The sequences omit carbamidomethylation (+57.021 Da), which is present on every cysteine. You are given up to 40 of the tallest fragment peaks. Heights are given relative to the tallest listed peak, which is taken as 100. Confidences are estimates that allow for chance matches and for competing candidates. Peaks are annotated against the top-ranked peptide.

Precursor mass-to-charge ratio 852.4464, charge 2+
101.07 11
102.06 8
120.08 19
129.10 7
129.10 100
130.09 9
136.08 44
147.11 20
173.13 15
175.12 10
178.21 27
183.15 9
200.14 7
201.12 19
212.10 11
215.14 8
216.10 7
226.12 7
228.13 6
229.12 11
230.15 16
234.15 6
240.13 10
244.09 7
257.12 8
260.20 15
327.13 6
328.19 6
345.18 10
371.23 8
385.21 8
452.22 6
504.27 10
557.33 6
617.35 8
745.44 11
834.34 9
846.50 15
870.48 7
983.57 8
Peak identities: none
Match: none found

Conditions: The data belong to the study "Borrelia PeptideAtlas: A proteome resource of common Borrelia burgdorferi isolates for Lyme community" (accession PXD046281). The specimen is from Borreliella burgdorferi. Sample details: run type: fraction series; strain: B31-5A4; extract: total proteome, high pH reversed-phase fractionation; fraction: fraction 4.